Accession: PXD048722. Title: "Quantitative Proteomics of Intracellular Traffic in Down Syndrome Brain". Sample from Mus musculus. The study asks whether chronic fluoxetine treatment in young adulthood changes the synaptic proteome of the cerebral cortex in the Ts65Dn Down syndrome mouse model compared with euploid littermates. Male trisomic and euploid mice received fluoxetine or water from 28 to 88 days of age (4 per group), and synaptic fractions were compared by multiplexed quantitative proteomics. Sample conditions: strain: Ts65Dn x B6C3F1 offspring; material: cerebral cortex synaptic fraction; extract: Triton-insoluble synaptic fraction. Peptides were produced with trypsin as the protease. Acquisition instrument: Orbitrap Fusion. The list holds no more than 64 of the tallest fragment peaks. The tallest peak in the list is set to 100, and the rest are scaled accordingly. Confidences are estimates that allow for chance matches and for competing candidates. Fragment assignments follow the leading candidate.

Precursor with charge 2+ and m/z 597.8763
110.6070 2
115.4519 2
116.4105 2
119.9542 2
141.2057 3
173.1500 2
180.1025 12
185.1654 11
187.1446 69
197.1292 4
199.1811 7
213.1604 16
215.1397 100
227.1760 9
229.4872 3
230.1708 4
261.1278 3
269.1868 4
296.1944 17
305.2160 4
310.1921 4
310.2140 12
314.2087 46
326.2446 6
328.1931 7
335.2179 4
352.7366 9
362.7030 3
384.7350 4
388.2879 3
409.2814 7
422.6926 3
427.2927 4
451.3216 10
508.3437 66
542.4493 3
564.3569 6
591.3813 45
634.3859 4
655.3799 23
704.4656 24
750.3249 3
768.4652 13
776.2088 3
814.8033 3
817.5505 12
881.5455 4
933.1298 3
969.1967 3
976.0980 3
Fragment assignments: 185.1654 internal LV-CO | 187.1446 a2 | 197.1292 b2-H2O | 199.1811 internal LL-CO | 213.1604 internal LV | 215.1397 b2 | 227.1760 internal LL | 261.1278 internal LM[Oxidation] | 296.1944 b3-H2O | 305.2160 intact tag | 314.2087 b3 | 326.2446 internal LVL | 352.7366 y4-CH4SO²⁺ | 384.7350 y4²⁺ | 409.2814 b4-H2O | 427.2927 b4 | 451.3216 y1 | 508.3437 y2 | 591.3813 y3-CH4SO | 655.3799 y3 | 704.4656 y4-CH4SO | 768.4652 y4 | 817.5505 y5-CH4SO | 881.5455 y5
Ranked matches: {"TLVLLM[Oxidation]GK[TMTpro]": "99%"}
Elemental formula: C48[13C]7H100N10[15N]2O14S
Explained intensity: 83%
Protein match: Profilin-1 (Pfn1, P62962)
Residues: 109-116
Species: Mus musculus